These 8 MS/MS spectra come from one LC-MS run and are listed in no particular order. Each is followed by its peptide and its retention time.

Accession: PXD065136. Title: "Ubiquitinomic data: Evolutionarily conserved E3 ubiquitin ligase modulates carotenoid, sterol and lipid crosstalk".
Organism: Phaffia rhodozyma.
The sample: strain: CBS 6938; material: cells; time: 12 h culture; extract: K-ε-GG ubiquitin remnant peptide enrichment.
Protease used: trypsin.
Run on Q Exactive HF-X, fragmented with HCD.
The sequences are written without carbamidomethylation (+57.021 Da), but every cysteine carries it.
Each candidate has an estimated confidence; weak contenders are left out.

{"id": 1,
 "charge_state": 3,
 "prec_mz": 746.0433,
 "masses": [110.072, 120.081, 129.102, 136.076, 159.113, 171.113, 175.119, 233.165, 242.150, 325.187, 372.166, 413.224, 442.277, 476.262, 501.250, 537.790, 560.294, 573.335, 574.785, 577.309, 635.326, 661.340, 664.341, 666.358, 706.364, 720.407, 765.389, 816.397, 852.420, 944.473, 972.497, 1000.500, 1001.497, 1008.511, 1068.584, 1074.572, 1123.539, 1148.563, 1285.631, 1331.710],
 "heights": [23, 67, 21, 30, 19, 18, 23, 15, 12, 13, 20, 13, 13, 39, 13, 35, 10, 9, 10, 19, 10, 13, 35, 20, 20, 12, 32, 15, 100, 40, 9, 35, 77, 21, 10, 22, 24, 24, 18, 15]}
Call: VVHNGQAFFIDGVSTSTPFGR
Conf.: 0.99
Peaks accounted for:
852.420  y8
120.081  imm. F
476.262  y4
1000.500  b9
664.341  y6
765.389  y7
1123.539  y11
110.072  imm. H
175.119  y1
1008.511  y10
706.364  b7
577.309  y5
1285.631  b12
635.326  b6
Eluted at 84.1 min

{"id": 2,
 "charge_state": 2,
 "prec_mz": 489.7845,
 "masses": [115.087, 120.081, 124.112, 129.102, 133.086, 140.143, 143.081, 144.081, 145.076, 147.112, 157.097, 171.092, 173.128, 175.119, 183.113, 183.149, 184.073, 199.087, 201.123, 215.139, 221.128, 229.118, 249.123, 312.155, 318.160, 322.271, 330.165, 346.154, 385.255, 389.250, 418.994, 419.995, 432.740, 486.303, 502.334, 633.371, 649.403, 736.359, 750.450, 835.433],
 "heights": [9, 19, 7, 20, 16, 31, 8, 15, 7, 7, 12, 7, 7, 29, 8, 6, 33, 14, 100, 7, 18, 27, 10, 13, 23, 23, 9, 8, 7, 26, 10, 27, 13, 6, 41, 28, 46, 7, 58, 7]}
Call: DLTFITLR
Conf.: 0.99
Peaks accounted for:
201.123  a2
750.450  y6
649.403  y5
502.334  y4
175.119  y1
229.118  b2
389.250  y3
120.081  imm. F
221.128  internal-TF-CO
312.155  b3-H2O
249.123  internal-TF
330.165  b3
215.139  internal-LT
Eluted at 85.3 min

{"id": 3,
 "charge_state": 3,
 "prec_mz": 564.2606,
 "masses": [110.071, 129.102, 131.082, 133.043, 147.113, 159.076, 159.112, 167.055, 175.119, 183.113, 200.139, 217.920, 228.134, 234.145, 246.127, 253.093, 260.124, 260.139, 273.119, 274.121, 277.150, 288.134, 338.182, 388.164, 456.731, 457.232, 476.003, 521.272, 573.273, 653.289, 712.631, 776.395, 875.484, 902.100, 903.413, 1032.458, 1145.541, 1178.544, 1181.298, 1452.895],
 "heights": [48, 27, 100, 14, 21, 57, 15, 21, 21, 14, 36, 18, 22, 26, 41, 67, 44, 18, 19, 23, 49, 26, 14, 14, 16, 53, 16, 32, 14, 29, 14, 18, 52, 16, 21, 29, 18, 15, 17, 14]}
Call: SANLCIETNHDTTSK
Conf.: 0.99
Peaks accounted for:
131.082  a2
159.076  b2
110.071  imm. H
1032.458  y9
653.289  y11++
129.102  y1-H2O
234.145  y2
903.413  y8
147.113  y1
273.119  b3
1145.541  y10
388.164  internal-NLC
133.043  imm. C(cam)
573.273  y10++
Eluted at 28.2 min

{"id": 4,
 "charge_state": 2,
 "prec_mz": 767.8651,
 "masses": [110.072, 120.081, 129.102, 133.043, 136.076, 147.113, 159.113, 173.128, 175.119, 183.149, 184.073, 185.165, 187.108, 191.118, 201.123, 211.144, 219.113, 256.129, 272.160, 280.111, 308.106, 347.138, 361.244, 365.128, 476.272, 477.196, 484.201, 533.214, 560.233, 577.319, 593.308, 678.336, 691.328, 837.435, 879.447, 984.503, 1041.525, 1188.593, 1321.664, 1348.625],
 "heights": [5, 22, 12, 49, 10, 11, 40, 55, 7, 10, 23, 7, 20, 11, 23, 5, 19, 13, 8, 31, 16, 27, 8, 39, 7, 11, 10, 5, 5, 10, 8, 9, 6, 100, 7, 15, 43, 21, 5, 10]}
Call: SVCFGFPYTDTLK
Conf.: 0.99
Peaks accounted for:
837.435  y7
133.043  imm. C(cam)
1041.525  y9
159.113  a2
365.128  internal-CFG
280.111  internal-CF-CO
347.138  b3
120.081  imm. F
1188.593  y10
187.108  b2
308.106  internal-CF
984.503  y8
129.102  y1-H2O
477.196  internal-PYTD
147.113  y1
577.319  y5
1348.625  y11
136.076  imm. Y
361.244  y3
476.272  y4
691.328  internal-PYTDTL
533.214  b5-H2O
Eluted at 85.4 min

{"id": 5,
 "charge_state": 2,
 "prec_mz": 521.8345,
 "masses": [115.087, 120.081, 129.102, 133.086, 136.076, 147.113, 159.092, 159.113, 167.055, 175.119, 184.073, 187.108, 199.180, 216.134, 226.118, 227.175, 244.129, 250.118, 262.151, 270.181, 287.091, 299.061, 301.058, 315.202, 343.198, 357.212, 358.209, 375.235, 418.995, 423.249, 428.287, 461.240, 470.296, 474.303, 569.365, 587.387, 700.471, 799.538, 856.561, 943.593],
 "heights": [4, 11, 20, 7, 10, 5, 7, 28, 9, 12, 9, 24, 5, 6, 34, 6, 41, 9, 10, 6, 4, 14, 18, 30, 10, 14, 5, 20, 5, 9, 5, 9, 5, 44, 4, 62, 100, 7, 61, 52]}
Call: VSGVLLVLSR
Conf.: 0.99
Peaks accounted for:
700.471  y6
587.387  y5
856.561  y8
943.593  y9
474.303  y4
244.129  b3
226.118  b3-H2O
315.202  a4
159.113  a2
187.108  b2
375.235  y3
357.212  internal-SGVL
175.119  y1
343.198  b4
262.151  y2
799.538  y7
270.181  internal-GVL
216.134  a3
227.175  internal-LL
199.180  internal-LL-CO
358.209  y3-NH3
569.365  b6
Eluted at 83.3 min

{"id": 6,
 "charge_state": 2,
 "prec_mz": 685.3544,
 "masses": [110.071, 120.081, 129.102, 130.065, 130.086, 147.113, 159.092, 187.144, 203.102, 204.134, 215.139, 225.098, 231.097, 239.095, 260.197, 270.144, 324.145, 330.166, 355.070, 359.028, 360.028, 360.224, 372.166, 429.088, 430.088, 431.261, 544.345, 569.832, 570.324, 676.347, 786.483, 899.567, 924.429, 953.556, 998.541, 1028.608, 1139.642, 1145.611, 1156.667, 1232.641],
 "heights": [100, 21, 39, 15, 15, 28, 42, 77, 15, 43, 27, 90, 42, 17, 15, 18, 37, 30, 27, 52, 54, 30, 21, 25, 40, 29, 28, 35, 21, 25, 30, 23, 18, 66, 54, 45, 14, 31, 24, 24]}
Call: HSFPNLNNWLK
Conf.: 0.99
Peaks accounted for:
110.071  imm. H
225.098  b2
998.541  y8
159.092  imm. W
129.102  y1-H2O
1145.611  y9
147.113  y1
676.347  precursor-H2O++
1232.641  y10
120.081  imm. F
372.166  b3
924.429  b8
130.086  y1-NH3
260.197  y2
Eluted at 83.0 min

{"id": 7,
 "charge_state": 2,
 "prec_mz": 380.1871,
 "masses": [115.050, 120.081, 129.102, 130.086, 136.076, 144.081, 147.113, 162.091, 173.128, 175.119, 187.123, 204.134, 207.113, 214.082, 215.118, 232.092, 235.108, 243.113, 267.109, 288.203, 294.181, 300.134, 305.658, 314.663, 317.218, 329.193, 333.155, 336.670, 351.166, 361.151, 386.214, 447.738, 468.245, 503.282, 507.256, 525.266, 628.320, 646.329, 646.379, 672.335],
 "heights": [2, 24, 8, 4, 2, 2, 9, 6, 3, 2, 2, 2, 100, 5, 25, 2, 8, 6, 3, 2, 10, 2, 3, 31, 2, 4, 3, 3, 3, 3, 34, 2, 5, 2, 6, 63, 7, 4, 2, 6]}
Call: SFGSSFK
Conf.: 0.99
Peaks accounted for:
207.113  a2
525.266  y5
120.081  imm. F
294.181  y2
147.113  y1
129.102  y1-H2O
235.108  b2
672.335  y6
507.256  y5-H2O
468.245  y4
214.082  internal-GSS-H2O
130.086  y1-NH3
361.151  b4-H2O
336.670  y6++
232.092  internal-GSS
Eluted at 32.5 min

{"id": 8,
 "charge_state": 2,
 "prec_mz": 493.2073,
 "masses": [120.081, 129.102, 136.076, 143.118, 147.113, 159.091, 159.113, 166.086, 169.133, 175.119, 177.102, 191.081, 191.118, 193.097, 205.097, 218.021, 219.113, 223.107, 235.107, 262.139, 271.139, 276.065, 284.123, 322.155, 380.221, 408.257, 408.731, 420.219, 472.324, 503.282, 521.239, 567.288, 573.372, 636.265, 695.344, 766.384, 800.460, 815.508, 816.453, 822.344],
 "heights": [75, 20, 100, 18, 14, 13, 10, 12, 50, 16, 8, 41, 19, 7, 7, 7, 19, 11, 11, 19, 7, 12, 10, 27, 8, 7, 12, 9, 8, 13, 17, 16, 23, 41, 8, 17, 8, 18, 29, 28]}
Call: YWDCVDK
Conf.: 0.99
Peaks accounted for:
136.076  imm. Y
636.265  y5
822.344  y6
322.155  a2
129.102  y1-H2O
262.139  y2
521.239  y4
147.113  y1
159.091  imm. W
Further peaks fit a co-eluting peptide: FAAQFASSR/2 at m/z 492.75, with y1 175.119, b2 219.113, y4 420.219, y5 567.288, y6 695.344, y7 766.384
Eluted at 37.5 min